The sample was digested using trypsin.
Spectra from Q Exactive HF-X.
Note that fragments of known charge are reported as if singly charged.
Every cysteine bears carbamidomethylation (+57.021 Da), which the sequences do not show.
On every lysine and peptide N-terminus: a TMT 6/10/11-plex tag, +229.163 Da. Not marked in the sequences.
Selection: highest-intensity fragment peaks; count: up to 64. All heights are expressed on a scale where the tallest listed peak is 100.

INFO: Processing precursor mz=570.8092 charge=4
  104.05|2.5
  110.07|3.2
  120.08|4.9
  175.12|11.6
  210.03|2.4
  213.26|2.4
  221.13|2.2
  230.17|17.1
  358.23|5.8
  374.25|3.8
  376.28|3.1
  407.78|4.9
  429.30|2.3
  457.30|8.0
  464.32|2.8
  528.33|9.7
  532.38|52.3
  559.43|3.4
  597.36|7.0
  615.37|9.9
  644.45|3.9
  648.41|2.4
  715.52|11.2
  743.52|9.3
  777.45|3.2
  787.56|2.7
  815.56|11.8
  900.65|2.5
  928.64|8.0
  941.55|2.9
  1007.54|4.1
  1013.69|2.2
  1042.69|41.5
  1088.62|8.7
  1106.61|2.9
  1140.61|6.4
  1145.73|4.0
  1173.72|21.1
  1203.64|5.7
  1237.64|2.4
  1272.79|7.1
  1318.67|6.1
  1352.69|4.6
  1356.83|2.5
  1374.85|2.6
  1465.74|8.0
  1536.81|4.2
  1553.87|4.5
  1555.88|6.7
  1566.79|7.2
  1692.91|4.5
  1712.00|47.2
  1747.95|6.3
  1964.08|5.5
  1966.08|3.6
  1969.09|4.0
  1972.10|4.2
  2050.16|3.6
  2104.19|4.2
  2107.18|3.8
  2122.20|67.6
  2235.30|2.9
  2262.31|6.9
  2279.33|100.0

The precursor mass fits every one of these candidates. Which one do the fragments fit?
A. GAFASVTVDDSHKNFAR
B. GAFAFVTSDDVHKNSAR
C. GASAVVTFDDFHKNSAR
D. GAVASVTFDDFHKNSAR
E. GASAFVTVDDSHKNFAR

The peptide is GAVASVTFDDFHKNSAR (D).

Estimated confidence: 99%
Peak annotations:
110.07	imm. H
120.08	imm. F
175.12	y1
230.17	whole tag
358.23	b2
429.30	a3
457.30	b3
528.33	b4
597.36	b5-18
615.37	b5
941.55	y6
1088.62	y7
1140.61	p^2
1203.64	y8
1318.67	y9
1465.74	y10
1566.79	y11